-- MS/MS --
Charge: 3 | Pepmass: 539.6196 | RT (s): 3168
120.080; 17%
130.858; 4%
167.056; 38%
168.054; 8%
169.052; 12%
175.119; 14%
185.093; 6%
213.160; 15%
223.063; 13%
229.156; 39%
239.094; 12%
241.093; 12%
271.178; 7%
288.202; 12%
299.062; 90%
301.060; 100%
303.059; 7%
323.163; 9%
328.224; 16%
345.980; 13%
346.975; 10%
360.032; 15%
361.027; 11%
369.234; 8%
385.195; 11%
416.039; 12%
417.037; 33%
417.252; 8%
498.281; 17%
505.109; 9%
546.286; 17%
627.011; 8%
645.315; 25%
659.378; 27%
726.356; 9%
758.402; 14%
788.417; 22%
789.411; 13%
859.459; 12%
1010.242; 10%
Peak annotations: 659.38 y5, 645.32 b5, 788.42 y6, 498.28 b4, 546.29 y4, 758.40 b6, 175.12 y1, 288.20 y2, 859.46 y7, 385.20 b3, 323.16 b5^2, 417.25 y3, 271.18 y2-NH3
ID: RNNLM(+15.99)LAEIEELR (90%)
Intensity explained: 27%
Measured neutral mass: 1615.837 Da
Order taken from the database: R1-N3

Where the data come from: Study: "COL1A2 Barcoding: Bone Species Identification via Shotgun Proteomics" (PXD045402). Recorded for this sample: material: bone; organism: Xiphias gladius (swordfish); extract: EDTA-decalcified, heat-gelatinized collagen, trypsin digest. The digesting enzyme was trypsin. Mass spectrometer: Q Exactive. Fragmentation method: HCD.